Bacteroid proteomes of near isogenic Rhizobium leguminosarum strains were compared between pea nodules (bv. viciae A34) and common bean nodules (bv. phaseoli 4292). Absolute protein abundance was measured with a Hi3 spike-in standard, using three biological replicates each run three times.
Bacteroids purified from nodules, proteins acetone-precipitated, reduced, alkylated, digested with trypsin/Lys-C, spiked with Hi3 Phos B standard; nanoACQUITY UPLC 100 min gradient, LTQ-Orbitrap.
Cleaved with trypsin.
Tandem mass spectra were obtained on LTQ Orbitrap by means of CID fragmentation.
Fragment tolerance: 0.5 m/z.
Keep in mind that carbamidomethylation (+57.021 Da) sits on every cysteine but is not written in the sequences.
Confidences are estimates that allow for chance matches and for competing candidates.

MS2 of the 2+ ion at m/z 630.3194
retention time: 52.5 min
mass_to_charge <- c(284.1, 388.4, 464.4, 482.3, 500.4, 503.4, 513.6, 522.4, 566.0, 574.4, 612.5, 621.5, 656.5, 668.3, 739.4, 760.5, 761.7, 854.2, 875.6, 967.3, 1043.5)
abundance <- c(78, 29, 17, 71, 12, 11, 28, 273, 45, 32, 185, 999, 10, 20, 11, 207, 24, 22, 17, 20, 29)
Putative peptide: ESPADWADLKK - 0.99
Modified residues: none
Elemental formula: C56H86N14O19
Calculated mass: 1258.6194 Da
Bonds covered: 6 of 10
Observed mass: 1258.624 Da
Fragment assignments: 621.5 precursor-H2O^2+, 522.4 y9^2+, 760.5 y6, 482.3 b5-H2O, 566.0 y10^2+, 574.4 y5, 388.4 y3, 761.7 y6 M+1, 668.3 b6-H2O, 500.4 b5, 503.4 y4, 739.4 b7-H2O